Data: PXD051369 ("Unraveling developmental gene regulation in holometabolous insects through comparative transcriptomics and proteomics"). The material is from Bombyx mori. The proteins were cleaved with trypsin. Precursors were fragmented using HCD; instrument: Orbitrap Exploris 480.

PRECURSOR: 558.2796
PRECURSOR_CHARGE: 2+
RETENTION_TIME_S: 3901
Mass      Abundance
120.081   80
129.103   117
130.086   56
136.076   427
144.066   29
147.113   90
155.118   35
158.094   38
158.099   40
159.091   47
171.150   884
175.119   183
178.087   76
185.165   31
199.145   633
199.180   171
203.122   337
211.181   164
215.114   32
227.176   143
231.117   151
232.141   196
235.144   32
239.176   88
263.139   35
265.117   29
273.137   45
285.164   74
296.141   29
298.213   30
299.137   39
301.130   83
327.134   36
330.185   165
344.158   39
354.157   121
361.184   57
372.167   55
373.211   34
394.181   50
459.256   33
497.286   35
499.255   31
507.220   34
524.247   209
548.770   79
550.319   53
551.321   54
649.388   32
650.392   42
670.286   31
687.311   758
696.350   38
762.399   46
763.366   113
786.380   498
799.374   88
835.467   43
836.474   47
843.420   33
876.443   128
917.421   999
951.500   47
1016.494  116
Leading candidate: VVMVYYEGR - 99%
Modifications: none
Theoretical neutral mass: 1114.5481 Da
Mass error: -3.1 ppm
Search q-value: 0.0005
Residues the ladder does not order: none
Explained peaks: 175.12 is y1 +R; 232.14 is y2 +G; 361.18 is y3 +E; 524.25 is y4 +Y; 687.31 is y5 +Y; 344.16 is y5 2+; 786.38 is y6 +V; 917.42 is y7 +M; 1016.49 is y8 +V; 199.15 is b2 +VV; 330.19 is b3 +M; 158.09 is y1-NH3; 215.11 is y2-NH3; 507.22 is y4-NH3; 670.29 is y5-NH3; 171.15 is a2; 203.12 is internal VM-CO; 231.12 is internal VM; 235.14 is internal VY-CO; 263.14 is internal VY; 299.14 is internal YY-CO; 327.13 is internal YY; 394.18 is internal MVY; 136.08 is imm. Y